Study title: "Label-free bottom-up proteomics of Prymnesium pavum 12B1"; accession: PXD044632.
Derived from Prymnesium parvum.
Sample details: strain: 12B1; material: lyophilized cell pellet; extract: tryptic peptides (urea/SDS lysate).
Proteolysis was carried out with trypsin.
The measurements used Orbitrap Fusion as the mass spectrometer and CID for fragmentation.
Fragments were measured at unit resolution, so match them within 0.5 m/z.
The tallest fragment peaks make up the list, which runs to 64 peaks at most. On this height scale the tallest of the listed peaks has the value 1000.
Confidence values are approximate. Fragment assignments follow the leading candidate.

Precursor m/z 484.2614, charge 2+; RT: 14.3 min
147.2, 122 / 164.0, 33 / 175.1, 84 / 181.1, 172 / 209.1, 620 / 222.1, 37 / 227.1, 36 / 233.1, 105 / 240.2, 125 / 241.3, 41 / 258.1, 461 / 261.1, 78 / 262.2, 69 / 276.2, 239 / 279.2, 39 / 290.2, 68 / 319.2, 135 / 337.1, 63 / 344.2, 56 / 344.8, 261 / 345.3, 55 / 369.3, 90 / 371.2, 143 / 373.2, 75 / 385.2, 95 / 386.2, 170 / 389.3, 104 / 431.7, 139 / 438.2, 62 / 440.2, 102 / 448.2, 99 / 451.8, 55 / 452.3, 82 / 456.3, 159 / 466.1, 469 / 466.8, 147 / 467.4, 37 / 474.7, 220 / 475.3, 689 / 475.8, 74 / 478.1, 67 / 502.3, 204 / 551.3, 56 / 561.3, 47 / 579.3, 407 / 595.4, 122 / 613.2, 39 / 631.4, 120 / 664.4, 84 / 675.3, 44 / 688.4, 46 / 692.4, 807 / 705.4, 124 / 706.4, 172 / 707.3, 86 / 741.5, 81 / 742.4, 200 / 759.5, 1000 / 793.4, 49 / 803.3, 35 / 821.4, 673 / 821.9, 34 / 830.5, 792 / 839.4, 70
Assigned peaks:
ion	m/z
y1+ +K	147.2
y2+ +E	276.2
y3+ +I	389.3
y4+ +L	502.3
y5+ +E	631.4
y6+ +Q	759.5
y7+ +A	830.5
b2+ +HA	209.1
b3+ +Q	337.1
b4+ +E	466.1
b5+ +L	579.3
b6+ +I	692.4
b7+ +E	821.4
y2-H2O+	258.1
y6-NH3+	742.4
b3-H2O+	319.2
b4-H2O+	448.2
b5-H2O+	561.3
b6-NH3+	675.3
a2+	181.1
a4+	438.2
a5+	551.3
a6+	664.4
a7+	793.4
y3-H2O+ or y6-H2O++	371.2
precursor-H2O++	475.3
Putative peptide: HAQELIEK, near certain, 99%
Modifications: none | Elemental formula: C42H70N12O14 | Calculated monoisotopic mass: 966.5134 Da | Intensity explained: 70% | Protein: CCT-beta (AB1Y20_021935, A0AB34JHG8)